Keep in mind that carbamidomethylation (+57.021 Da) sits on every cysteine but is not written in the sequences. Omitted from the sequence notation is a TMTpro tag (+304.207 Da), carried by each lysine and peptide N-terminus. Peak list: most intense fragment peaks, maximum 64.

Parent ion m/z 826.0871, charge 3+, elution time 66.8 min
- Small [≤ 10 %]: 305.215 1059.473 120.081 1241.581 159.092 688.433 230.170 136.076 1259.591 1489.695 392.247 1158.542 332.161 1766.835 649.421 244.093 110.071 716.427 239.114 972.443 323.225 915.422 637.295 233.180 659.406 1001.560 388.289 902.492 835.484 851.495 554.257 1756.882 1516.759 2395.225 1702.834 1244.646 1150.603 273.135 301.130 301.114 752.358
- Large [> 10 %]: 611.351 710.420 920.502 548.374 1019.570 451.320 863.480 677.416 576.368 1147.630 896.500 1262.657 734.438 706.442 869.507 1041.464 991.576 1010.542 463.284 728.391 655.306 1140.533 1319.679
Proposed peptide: SALTGEGVQDGM[+15.9949]NWVCK
Assignment confidence: very high
Formula: C93[13C]14H172N24[15N]4O34S2; Monoisotopic mass: 2475.2383 Da; Mass error: +0.5 ppm; Protein: ADP-ribosylation factor-like protein 3 (Arl3, P37996); Taxon: Rattus norvegicus; Order taken from the database: none
Labelled peaks:
m/z 451.320: y1
m/z 611.351: y2
m/z 710.420: y3
m/z 896.500: y4
m/z 1010.542: y5
m/z 392.247: b1
m/z 463.284: b2
m/z 576.368: b3
m/z 677.416: b4
m/z 734.438: b5
m/z 863.480: b6
m/z 920.502: b7
m/z 1019.570: b8
m/z 1147.630: b9
m/z 1262.657: b10
m/z 1319.679: b11
m/z 1766.835: b14
m/z 1150.603: y7-CH4SO
m/z 659.406: b4-H2O
m/z 716.427: b5-H2O
m/z 902.492: b7-H2O
m/z 1001.560: b8-H2O
m/z 1244.646: b10-H2O
m/z 1516.759: b13-CH4SO
m/z 1702.834: b14-CH4SO
m/z 548.374: a3
m/z 649.421: a4
m/z 706.442: a5
m/z 835.484: a6
m/z 991.576: a8
m/z 244.093: internal QD
m/z 273.135: internal NW-CO
m/z 301.114: internal QDG
m/z 301.130: internal NW
m/z 159.092: imm W
m/z 305.215: cleaved tag

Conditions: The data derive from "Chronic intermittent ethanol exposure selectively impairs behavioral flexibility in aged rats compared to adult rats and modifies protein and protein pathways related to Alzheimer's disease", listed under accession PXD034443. The sample was prepared from Rattus norvegicus. The sample: material: hippocampus; time: aged (70 weeks old at start); tmt mix: ethanol gavage and water gavage rats; fraction: 2. The protease here was trypsin. Acquired on Q Exactive HF.